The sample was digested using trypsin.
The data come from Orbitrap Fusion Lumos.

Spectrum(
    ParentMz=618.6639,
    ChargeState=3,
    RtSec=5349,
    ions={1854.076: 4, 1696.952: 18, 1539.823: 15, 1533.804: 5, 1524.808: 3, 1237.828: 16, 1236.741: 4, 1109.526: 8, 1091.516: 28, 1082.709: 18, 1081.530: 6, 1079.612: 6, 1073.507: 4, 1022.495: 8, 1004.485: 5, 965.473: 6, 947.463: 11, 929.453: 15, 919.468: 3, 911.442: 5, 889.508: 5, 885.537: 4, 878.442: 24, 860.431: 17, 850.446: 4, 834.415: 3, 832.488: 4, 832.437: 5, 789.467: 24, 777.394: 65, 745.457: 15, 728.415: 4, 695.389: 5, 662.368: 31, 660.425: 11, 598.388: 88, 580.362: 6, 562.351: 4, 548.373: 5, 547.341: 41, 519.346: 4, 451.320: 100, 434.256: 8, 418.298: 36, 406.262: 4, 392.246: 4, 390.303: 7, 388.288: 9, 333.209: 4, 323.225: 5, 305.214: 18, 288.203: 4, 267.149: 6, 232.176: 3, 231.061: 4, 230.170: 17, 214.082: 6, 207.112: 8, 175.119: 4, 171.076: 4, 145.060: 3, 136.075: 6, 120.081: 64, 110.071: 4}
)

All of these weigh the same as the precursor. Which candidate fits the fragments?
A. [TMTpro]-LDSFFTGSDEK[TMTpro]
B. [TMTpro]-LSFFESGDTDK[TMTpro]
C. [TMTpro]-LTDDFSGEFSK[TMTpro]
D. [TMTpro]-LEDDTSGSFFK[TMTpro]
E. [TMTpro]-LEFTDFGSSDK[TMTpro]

Result: D, [TMTpro]-LEDDTSGSFFK[TMTpro]. Ion matches (b and y): 4 for A, 2 for B, 3 for C, 13 for D and 3 for E.

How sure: 0.99
Labelled peaks:
y1 451.320
y2 598.388
y3 745.457
y4 832.488
y5 889.508
b1 418.298
b2 547.341
b3 662.368
b4 777.394
b5 878.442
b6 965.473
b7 1022.495
b8 1109.526
b5-18 860.431
b6-18 947.463
b7-18 1004.485
b8-18 1091.516
a1 390.303
a2 519.346
a5 850.446
a8 1081.530
internal-SG 145.060
internal-DD 231.061
immonium F 120.081
tag ion 305.214